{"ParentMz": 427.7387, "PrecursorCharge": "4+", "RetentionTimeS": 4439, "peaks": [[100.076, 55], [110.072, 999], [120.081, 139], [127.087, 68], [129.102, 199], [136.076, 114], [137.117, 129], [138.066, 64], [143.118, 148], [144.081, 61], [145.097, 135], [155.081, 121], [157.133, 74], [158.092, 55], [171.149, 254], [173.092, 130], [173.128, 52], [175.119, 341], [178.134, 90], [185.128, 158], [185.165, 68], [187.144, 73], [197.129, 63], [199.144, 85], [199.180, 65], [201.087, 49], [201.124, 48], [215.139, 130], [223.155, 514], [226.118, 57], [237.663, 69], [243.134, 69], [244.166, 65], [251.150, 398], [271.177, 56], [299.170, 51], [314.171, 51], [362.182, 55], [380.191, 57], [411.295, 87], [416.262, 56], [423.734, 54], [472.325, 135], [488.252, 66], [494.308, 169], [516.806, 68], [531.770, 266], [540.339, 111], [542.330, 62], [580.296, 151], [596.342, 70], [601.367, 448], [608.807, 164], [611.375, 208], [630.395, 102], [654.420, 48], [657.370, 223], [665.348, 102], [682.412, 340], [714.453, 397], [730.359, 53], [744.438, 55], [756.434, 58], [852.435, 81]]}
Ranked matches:
* HIKLGPSEVWRTER: 99%
PTMs: none
Molecular formula: C76H122N24O21
Calculated monoisotopic mass: 1706.9216 Da
Precursor error: +2.4 ppm
Share of listed intensity explained: 37%
Protein match: Synemin (SYNM, O15061)
Taxon: Homo sapiens
Marked peaks:
175.119: y1
423.734: y6^2
488.252: y7^2
531.770: y8^2
580.296: y9^2
608.807: y10^2
665.348: y11^2
251.150: b2
127.087: b3^3
158.092: y1-NH3
730.359: y5-NH3
237.663: b4-H2O^2
223.155: a2
110.072: Imm-H

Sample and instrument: The material is from Homo sapiens. The sample: material: FFPE prostate tissue; extract: whole cell protein extract; method: super-SILAC spike-in, SAX fractionation, Q Exactive. Peptides were generated by digestion with trypsin. Fragment ions were generated by HCD.